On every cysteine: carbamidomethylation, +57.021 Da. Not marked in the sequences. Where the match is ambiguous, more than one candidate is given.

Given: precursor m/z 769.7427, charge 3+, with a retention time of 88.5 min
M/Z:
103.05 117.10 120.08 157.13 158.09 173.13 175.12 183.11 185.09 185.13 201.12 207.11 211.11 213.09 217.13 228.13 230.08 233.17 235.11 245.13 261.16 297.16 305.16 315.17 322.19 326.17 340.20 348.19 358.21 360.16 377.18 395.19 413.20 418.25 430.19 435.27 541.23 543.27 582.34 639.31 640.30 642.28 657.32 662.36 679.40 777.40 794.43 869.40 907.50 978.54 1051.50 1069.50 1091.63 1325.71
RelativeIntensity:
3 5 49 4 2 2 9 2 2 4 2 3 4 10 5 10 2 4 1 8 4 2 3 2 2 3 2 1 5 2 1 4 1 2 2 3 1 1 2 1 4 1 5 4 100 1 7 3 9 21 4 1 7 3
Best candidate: VQSIDNPDLSFIAIDPFLFR (0.99)
Modifications: none | Elemental formula: C108H163N25O31 | Calculated mass: 2306.1947 Da | Error: +5.0 ppm | Bonds covered: 16 of 19 | Protein: Flagellar assembly factor FliW (fliW, A0A0B7GXC3) | Order not fixed by the main ion series: V1-Q2, I4-D5, P7-D8
Ions assigned: 679.40: y5, 120.08: imm(F), 978.54: y8, 228.13: b2, 213.09: int(PD), 907.50: y7, 175.12: y1, 245.13: int(PF), 794.43: y6, 1091.63: y9, 217.13: int(PF-CO), 657.32: b6, 358.21: int(PFL), 640.30: b6-NH3, 185.13: int(IA), 211.11: b2-NH3, 261.16: int(FI), 233.17: int(FI-CO), 662.36: y5-NH3, 1051.50: b10-H2O, 157.13: int(IA-CO), 1325.71: y11, 326.17: int(PDL), 207.11: int(SF-CO), 869.40: b8, 305.16: y2-NH3, 435.27: y3, 297.16: b3-H2O, 201.12: int(SI), 173.13: int(SI-CO), 360.16: int(DPF), 322.19: y2, 315.17: b3, 185.09: int(PD-CO), 230.08: int(DN), 340.20: y5++, 430.19: int(SIDN), 582.34: y4, 158.09: y1-NH3, 183.11: int(SI-H2O), 418.25: y3-NH3, 413.20: int(PDLS), 348.19: int(LSF), 543.27: b5, 777.40: y6-NH3, 639.31: b6-H2O, 1069.50: b10, 235.11: int(SF)

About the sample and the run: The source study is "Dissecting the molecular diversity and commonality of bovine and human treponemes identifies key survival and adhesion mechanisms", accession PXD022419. Sample details: material: cell pellet. Enzyme: trypsin. Acquisition was done on Q Exactive.